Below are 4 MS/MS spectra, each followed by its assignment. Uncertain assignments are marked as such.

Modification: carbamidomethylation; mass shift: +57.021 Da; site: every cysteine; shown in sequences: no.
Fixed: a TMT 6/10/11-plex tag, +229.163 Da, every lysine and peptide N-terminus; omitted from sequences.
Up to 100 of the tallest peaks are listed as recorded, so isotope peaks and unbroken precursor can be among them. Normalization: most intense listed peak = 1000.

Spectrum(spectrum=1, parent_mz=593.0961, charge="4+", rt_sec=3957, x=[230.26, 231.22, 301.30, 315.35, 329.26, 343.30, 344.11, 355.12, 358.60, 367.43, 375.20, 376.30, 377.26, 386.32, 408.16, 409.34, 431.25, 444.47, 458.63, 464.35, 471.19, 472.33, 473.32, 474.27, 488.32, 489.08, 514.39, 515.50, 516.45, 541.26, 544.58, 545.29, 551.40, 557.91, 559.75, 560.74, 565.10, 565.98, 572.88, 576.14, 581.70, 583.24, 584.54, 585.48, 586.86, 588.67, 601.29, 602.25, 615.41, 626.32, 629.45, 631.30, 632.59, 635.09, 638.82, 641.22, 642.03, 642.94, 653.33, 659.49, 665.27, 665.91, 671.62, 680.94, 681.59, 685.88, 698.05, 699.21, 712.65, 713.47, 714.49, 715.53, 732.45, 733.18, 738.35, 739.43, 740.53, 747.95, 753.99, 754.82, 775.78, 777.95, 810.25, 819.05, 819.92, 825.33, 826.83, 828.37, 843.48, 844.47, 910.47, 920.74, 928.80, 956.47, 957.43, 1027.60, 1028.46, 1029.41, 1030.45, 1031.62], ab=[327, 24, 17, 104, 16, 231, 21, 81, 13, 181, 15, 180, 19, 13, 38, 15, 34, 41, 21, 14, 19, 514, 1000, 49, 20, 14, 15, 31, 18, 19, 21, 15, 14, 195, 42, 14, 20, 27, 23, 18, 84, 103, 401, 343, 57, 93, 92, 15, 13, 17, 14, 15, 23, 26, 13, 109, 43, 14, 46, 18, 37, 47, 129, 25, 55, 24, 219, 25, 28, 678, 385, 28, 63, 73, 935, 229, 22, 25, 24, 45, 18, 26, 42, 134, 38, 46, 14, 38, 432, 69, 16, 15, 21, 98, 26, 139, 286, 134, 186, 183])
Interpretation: VKEESSYLLESNRK (99%)
Chemical formula: C96[13C]12H180N23[15N]3O32
Explained intensity: 16%
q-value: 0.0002
From protein: Protein RUFY3 (Rufy3, Q9D394)
Organism: Mus musculus
Order not fixed by the main ion series: V1-E3, S5-Y7, L9-E10, S11-R13
Marked peaks: 367.43 -> y4++ | 376.30 -> y1+ | 377.26 -> y1+ M+1 | 588.67 -> precursor-H2O++++ | 641.22 -> b7++ | 698.05 -> b8++ | 713.47 -> y10++ | 777.95 -> y11++ | 819.05 -> b10++

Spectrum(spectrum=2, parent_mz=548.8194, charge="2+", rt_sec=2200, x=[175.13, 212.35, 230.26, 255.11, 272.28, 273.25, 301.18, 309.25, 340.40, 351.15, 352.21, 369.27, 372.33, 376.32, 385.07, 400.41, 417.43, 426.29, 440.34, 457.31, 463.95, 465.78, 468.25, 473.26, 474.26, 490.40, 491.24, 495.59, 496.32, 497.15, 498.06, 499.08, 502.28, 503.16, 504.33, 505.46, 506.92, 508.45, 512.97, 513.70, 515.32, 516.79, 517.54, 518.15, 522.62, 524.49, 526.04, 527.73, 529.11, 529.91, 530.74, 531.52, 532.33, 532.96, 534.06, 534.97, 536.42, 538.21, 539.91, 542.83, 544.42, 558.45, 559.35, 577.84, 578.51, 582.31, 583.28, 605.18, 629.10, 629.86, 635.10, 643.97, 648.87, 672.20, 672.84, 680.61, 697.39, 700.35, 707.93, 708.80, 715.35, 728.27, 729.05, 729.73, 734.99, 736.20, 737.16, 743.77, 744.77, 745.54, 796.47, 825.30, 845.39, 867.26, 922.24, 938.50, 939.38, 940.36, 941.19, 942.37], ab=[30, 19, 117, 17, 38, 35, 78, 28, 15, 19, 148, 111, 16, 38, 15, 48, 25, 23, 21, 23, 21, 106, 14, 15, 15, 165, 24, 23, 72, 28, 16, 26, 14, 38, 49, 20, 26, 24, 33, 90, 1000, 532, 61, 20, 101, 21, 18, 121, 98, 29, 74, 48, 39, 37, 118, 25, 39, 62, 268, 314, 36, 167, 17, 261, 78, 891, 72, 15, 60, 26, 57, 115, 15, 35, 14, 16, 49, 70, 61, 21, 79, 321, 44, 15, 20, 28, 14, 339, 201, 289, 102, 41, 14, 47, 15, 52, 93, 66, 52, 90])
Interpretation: AVDGGVPPR (99%)
Chemical formula: C45[13C]4H82N13[15N]O14
Explained intensity: 36%
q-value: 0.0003
From protein: Protocadherin 1 (Pcdh1, F7BJK1)
Organism: Mus musculus
Order not fixed by the main ion series: G4-V6
Marked peaks: 175.13 -> y1+ | 272.28 -> y2+ | 301.18 -> b1+ | 352.21 -> y3-NH3+ | 369.27 -> y3+ | 400.41 -> b2+ | 515.32 -> b3+ | 539.91 -> precursor-H2O++ | 582.31 -> y6+ | 583.28 -> y6+ M+1 | 697.39 -> y7+ | 728.27 -> b6+ | 796.47 -> y8+

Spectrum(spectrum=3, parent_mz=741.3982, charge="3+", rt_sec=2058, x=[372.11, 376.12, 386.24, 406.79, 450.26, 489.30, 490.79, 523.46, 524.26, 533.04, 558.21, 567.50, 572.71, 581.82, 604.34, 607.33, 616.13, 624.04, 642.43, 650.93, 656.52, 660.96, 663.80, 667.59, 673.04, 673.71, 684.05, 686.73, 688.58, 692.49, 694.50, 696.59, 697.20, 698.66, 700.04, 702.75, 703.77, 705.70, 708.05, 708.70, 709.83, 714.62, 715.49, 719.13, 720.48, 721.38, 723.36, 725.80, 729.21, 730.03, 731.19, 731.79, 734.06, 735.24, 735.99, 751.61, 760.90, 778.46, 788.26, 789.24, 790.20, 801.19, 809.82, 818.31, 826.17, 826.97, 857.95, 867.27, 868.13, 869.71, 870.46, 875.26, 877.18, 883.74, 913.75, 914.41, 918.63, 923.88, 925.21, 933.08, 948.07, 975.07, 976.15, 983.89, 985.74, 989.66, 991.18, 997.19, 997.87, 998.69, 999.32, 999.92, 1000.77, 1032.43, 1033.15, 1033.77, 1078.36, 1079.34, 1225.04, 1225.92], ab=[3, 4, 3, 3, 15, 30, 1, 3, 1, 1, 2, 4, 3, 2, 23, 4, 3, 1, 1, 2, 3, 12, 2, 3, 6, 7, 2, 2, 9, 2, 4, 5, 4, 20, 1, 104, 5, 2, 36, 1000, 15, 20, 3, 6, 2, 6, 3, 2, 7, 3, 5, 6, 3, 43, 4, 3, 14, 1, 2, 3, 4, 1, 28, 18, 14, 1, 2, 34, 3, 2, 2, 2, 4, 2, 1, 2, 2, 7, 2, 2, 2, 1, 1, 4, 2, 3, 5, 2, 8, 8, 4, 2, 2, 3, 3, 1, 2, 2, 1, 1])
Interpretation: RKSS[Phospho]FSNSADDIK (35%); alternatively RKS[Phospho]SFSNSADDIK (25%); alternatively RKSSFSNS[Phospho]ADDIK (15%); alternatively RKSSFS[Phospho]NSADDIK (10%)
From protein: Chromobox protein homolog 5 (Cbx5, Q61686)
Organism: Mus musculus
Marked peaks (first sequence): 489.30 -> y2+ | 604.34 -> y3+ | 708.05 -> b8-H2O++ | 708.70 -> precursor-H3PO4+++ | 809.82 -> b10++ | 867.27 -> b11++

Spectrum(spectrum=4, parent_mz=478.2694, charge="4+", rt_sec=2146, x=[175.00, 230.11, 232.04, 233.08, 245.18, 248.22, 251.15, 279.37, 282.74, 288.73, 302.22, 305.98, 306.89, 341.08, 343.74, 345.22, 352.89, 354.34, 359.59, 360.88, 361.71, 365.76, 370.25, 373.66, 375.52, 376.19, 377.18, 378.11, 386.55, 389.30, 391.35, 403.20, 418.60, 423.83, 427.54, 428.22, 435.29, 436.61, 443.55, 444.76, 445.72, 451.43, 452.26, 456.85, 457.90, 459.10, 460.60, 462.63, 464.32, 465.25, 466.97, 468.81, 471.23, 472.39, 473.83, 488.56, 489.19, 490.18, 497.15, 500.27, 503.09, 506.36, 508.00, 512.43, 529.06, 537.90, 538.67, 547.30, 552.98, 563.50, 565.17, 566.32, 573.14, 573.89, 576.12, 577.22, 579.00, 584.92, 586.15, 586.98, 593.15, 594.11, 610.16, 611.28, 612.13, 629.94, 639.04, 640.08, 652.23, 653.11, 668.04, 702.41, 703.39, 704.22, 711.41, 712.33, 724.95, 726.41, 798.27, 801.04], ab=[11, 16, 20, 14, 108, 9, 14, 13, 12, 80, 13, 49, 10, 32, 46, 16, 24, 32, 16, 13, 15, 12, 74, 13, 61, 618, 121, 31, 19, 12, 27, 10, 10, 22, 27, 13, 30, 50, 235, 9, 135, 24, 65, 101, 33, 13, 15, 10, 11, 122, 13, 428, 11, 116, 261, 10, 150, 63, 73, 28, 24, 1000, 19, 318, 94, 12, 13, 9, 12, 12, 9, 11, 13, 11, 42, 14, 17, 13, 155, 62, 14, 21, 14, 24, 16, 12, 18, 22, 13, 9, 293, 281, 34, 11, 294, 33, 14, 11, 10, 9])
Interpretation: HHVDQPIDYSLK (99%)
Chemical formula: C81[13C]8H138N20[15N]2O24
Explained intensity: 45%
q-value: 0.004
From protein: Adenomatous polyposis coli protein (Apc, Q61315)
Organism: Mus musculus
Order not fixed by the main ion series: H1-I7
Marked peaks: 245.18 -> y2++ | 376.19 -> y1+ | 377.18 -> y1+ M+1 | 445.72 -> b9+++ | 472.39 -> b6++ or y2-NH3+ | 473.83 -> precursor-H2O++++ | 489.19 -> y2+ | 490.18 -> y2+ M+1 | 512.43 -> b11+++ | 529.06 -> b7++ | 586.15 -> b8++ | 668.04 -> b9++ | 702.41 -> b10-H2O++ | 711.41 -> b10++

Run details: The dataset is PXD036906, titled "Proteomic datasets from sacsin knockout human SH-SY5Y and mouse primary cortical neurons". Taxonomy: Mus musculus. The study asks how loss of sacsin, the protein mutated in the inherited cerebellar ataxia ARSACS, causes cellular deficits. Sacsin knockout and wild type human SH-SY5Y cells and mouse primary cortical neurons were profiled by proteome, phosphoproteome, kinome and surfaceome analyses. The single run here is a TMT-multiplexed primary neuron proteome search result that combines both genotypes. Lysates acetone precipitated, reduced, alkylated, trypsin digested, TMT labelled and mixed, high pH reversed-phase fractionated into 24 concatenated fractions; nanoLC C18 on Orbitrap Fusion Lumos in SPS-MS3 mode. Cleaved with trypsin. Fragmentation = CID. Fragment m/z values are accurate only to about 0.5.